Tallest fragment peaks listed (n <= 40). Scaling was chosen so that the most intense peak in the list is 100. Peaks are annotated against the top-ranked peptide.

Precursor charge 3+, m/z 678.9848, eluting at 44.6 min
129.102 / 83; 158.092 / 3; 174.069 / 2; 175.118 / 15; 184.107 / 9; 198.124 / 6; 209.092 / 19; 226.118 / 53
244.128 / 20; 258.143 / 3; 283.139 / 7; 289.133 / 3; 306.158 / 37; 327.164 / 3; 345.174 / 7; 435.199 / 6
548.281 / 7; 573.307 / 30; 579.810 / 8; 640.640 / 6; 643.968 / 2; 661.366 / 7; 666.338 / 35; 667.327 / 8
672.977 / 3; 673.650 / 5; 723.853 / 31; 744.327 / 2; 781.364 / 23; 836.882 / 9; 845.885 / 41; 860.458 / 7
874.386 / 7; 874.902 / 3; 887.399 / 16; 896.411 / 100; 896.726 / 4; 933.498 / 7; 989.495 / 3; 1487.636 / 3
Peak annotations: 158.092 is y1-NH3, 175.118 is y1, 226.118 is b2-H2O, 244.128 is b2, 289.133 is y2-NH3, 306.158 is y2, 327.164 is b3-H2O, 345.174 is b3, 435.199 is y3, 548.281 is y4, 573.307 is y9++, 640.640 is y16+++, 661.366 is y5, 666.338 is y11++, 672.977 is precursor-H2O+++, 723.853 is y12++, 744.327 is b13++, 781.364 is y13++, 836.882 is y14-H2O++, 845.885 is y14++, 860.458 is y7, 887.399 is y15-H2O++, 896.411 is y15++, 989.495 is y8, 1487.636 is b13
Candidates:
#1 DKTEDDADREAQLLEMR, confident, 99%
Calculated mass: 2033.9324 Da
Backbone bonds with an ion: 14 of 16
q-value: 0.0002
Protein match: Kinesin-like protein KIF13B (KIF13B, Q9NQT8)
Residues: 1118-1134
Protein's organism: Homo sapiens
Precursor neutral mass: 2033.933 Da
Residues whose order the peaks leave open: A7-D8, A11-Q12

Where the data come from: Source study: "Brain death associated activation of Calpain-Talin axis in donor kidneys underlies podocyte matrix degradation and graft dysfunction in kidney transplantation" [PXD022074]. Taxon: Homo sapiens. Conditions of this sample: run type: fraction series; material: kidney cortex biopsy, pooled; fraction: gel slice 05. Proteolytic enzyme: trypsin. Instrument of acquisition: Q Exactive HF.